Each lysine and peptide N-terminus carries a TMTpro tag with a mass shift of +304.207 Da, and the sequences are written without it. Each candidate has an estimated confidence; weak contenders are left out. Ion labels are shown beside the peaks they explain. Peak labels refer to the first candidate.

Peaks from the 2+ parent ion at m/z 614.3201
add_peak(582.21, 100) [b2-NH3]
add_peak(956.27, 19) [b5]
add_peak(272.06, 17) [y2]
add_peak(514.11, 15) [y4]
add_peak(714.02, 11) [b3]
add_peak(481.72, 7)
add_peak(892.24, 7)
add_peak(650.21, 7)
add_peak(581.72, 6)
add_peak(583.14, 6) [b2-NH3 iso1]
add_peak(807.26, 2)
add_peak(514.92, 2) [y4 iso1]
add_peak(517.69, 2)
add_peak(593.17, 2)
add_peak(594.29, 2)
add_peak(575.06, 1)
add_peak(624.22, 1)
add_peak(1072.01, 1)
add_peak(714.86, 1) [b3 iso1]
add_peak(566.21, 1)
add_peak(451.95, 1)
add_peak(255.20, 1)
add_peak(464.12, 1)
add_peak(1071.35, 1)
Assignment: M[Oxidation]FDIEPR [0.90]
Mods: oxidation on M1 | Molecular formula: C48[13C]7H87N11[15N]2O16S | Calculated mass: 1226.6290 Da | Intensity explained: 80% | Bond coverage: 2 of 6 | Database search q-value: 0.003 | Precursor neutral mass: 1226.626 Da

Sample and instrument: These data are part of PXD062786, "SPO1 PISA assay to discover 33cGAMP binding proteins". Taxon: Bacillus phage SPO1. Experimental condition: material: phage-infected cell lysate; extract: soluble protein after heat treatment (PISA); multiplexed conditions: buffer control, 3′3′-cGAMP 200 µM, 3′3′-cGG 200 µM; heat gradient 48–58 °C. Enzymatic digestion was performed using trypsin. Spectra were recorded on Orbitrap Eclipse using CID fragmentation. Expect fragment mass errors of up to 0.5 m/z.